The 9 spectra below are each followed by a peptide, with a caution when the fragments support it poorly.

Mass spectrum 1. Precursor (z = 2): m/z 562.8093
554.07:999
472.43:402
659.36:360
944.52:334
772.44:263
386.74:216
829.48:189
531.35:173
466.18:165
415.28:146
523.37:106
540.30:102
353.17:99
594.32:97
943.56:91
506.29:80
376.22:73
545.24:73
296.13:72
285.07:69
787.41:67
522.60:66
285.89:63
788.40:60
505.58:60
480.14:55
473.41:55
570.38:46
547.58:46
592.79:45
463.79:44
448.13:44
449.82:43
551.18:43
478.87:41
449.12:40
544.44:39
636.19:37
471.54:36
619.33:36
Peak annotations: y2 +NY = 296.13, y3 +G = 353.17, y4 +L = 466.18, y5 +Q = 594.32, b3 +[+229.1629]-STI = 531.35, b4 +Q = 659.36, b5 +L = 772.44, b6 +G = 829.48, b7 +N = 943.56, p-H2O^2 = 554.07
Peptide candidates:
1. [+229.1629]-STIQLGNY (very high)
Chemical formula: C47[13C]4H82N11[15N]O16 | Precursor mass error: -3.2 ppm | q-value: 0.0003 | Measured neutral mass: 1123.604 Da | Termini: one end was not made by the enzyme

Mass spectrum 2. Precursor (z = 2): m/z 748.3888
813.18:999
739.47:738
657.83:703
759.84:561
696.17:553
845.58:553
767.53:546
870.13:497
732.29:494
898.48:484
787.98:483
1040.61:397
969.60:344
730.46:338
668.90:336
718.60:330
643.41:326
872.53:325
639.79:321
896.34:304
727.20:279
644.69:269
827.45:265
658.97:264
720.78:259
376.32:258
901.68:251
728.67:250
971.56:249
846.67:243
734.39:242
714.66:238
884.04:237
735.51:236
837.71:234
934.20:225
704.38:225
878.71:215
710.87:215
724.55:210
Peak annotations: y8 = 896.34, b6 = 827.45, b7 +A = 898.48, b8 +A = 969.60, b9 +A = 1040.61, p-H2O^2 = 739.47
Peptide candidates:
1. [+229.1629]-SLVANLAAANC[+57.0215]Y (very high)
Chemical formula: C62[13C]4H107N16[15N]O20S | Precursor mass error: -4.9 ppm | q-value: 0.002 | Measured neutral mass: 1494.763 Da | Termini: one end was not made by the enzyme

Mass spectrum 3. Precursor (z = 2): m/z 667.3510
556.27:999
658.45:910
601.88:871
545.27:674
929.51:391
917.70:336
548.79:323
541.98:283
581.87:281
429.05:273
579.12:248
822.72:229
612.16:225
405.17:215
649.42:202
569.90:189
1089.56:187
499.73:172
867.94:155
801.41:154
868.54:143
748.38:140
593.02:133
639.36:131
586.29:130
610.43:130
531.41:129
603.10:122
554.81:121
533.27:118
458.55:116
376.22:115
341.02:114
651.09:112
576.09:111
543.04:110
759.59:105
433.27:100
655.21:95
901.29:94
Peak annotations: y3 +C[+57.0215]LL = 405.17, y4 +Q = 533.27, y6 +NT = 748.38, b3 +[+229.1629]-DIQ = 586.29, b5 +NT = 801.41, b6 +Q = 929.51, b7 +C[+57.0215] = 1089.56, p-H2O^2 = 658.45
Peptide candidates:
1. [+229.1629]-DIQNTQC[+57.0215]LL (very high)
Chemical formula: C53[13C]4H97N14[15N]O19S | Precursor mass error: -2.7 ppm | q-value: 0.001 | Measured neutral mass: 1332.687 Da | Termini: one end was not made by the enzyme

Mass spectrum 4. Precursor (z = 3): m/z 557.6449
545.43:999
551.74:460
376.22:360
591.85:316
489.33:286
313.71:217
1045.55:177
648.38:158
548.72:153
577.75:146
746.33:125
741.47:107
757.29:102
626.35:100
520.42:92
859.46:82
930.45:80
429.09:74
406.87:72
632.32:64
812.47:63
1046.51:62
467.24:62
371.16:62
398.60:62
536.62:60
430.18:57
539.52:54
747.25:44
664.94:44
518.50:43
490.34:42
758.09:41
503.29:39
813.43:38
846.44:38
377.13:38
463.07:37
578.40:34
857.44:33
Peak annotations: y1 +K[+229.1629] = 376.22, y2 +L = 489.33, y3 +H = 626.35, y3^2 = 313.71, y4 +N[+0.9840] = 741.47, y4^2 = 371.16, y5 +A = 812.47, y5^2 = 406.87, y7^2 +NI = 520.42, y9^2 +C[+57.0215]E = 664.94, b2 +[+229.1629]-LC[+57.0215] = 503.29, b3 +E = 632.32, b4 +N = 746.33, b5 +I = 859.46, b6 +A = 930.45, b7 +N[+0.9840] = 1045.55, b8^2 +H = 591.85, b9^2 +L = 648.38, p-H2O^3 = 551.74, y1 iso1 = 377.13, y2 iso1 = 490.34, b4 iso1 = 747.25, y5 iso1 = 813.43, b7 iso1 = 1046.51
Peptide candidates:
1. [+229.1629]-LC[+57.0215]ENIAN[+0.9840]HLK[+229.1629] (very high)
Chemical formula: C67[13C]8H125N17[15N]2O21S | Precursor mass error: -5.9 ppm | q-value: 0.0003 | Measured neutral mass: 1669.913 Da

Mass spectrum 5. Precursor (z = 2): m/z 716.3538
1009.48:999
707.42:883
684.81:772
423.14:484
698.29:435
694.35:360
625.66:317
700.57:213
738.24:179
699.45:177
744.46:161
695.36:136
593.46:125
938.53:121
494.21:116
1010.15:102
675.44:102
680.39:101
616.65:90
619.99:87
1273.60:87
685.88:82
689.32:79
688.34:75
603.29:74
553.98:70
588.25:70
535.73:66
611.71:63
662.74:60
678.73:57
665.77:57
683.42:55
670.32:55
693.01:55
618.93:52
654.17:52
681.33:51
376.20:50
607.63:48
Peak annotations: y4 = 423.14, y5 +A = 494.21, y7 +PM[+15.9949] = 738.24, b3 +[+229.1629]-VTY = 593.46, b4 +T = 694.35, b6 +PM[+15.9949] = 938.53, b7 +A = 1009.48, p-H2O^2 = 707.42, b4 iso1 = 695.36
Peptide candidates:
1. [+229.1629]-VTYTPM[+15.9949]APGSY (moderate)
Measured neutral mass: 1430.693 Da

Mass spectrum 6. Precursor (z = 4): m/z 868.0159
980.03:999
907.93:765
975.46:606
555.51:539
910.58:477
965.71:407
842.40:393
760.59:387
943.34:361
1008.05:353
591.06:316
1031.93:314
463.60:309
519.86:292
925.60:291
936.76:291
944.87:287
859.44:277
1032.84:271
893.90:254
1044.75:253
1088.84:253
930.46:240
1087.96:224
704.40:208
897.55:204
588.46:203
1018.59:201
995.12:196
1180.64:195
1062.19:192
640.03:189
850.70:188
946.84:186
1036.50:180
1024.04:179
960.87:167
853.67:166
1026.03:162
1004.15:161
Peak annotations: y6 = 936.76, y10^2 = 640.03, y15^2 = 910.58, y17^2 +LE = 1031.93, y18^2 +L = 1087.96, y26^3 = 943.34, b9 = 925.60, b12 +LAA = 1180.64, b15^2 +LLL = 760.59, b17^2 +EH = 893.90, a9 = 897.55, b18^2 or y16^2 = 975.46
Peptide candidates:
1. [+229.1629]-VAAGLAAAALAALLLEHYGLAGPSTPLPK[+229.1629]PR at M+1 (high)
Chemical formula: C155[13C]8H269N39[15N]2O41 | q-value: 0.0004 | Measured neutral mass: 3468.034 Da (M+1 peak)

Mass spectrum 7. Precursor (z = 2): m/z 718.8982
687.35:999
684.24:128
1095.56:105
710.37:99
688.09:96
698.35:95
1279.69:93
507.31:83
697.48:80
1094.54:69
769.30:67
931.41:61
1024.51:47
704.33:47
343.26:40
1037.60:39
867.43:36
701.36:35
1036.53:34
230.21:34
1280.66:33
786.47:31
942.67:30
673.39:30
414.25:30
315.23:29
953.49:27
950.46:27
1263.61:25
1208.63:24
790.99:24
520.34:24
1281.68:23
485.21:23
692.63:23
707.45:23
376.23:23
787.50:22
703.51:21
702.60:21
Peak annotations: y10 = 1094.54, b1 +[+229.1629]-I = 343.26, b2 +A = 414.25, b3 +A = 485.21, b5 +TS = 673.39, b6 +L = 786.47, b8 +YS = 1036.53, a1 = 315.23
Peptide candidates:
1. [+229.1629]-IAATSLYSPER (moderate)
Measured neutral mass: 1435.782 Da

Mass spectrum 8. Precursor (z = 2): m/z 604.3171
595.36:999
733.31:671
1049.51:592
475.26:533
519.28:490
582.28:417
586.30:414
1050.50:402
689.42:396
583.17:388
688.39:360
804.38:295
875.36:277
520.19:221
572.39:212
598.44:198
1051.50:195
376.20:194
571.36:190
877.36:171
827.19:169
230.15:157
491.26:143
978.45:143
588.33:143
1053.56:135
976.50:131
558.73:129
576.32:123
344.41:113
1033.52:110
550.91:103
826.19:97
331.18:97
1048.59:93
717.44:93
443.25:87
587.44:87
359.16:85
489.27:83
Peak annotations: y5 = 475.26, y7 +LE = 717.44, y7^2 = 359.16, y8 +C[+57.0215] = 877.36, b1 +[+229.1629]-T = 331.18, b2 +C[+57.0215] = 491.26, b4 +LE = 733.31, b5 +A = 804.38, b6 +A = 875.36, b7 +T = 976.50, b8 +G = 1033.52, b3-H2O = 586.30, a3 = 576.32, p-H2O^2 = 595.36, b3-H2O iso1 = 587.44
Peptide candidates:
1. [+229.1629]-TC[+57.0215]LEAATGR (very high)
Chemical formula: C46[13C]4H87N14[15N]O17S | Precursor mass error: -2.7 ppm | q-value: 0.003 | Measured neutral mass: 1206.620 Da | Termini: one end was not made by the enzyme

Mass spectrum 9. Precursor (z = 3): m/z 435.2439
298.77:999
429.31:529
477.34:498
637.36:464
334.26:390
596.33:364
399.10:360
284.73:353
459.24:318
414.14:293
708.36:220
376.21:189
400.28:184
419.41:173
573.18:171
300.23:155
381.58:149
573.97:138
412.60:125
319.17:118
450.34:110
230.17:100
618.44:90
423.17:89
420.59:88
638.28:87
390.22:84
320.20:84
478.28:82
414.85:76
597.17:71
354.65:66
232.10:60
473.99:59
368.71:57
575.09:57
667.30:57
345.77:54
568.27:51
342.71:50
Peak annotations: y1 +K[+229.1629] = 376.21, y2 +T = 477.34, y3 +C[+57.0215] = 637.36, y4 +A = 708.36, y4^2 = 354.65, y5^2 +H = 423.17, b3 +[+229.1629]-TAG = 459.24, b4 +H = 596.33, b4^2 = 298.77, b5 +A = 667.30, b5^2 = 334.26, y4-H2O^2 = 345.77, y3^2 or y7-H2O^3 = 319.17, b6^2 or y5-H2O^2 = 414.14, p-H2O^3 = 429.31, y2 iso1 = 478.28, b4 iso1 = 597.17, y3 iso1 = 638.28
Peptide candidates:
1. [+229.1629]-TAGHAC[+57.0215]TK[+229.1629] (very high)
Chemical formula: C49[13C]8H96N14[15N]2O16S | Precursor mass error: -1.6 ppm | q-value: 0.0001 | Measured neutral mass: 1302.710 Da | Termini: one end was not made by the enzyme

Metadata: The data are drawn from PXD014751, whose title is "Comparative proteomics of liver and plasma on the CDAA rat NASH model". Organism: Rattus norvegicus. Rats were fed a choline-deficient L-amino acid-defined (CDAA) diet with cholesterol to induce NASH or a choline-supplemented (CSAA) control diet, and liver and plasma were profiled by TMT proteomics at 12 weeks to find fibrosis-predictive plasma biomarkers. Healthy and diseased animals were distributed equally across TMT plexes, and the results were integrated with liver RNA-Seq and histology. Recorded for this sample: strain: Han Wistar (RjHan:WI); time: 12 weeks on diet; diet: CDAA and CSAA animals mixed in one TMT plex. The protease here was trypsin. Fragment spectra were generated by CID and measured on Orbitrap Fusion Lumos. Expect fragment mass errors of up to 0.5 m/z.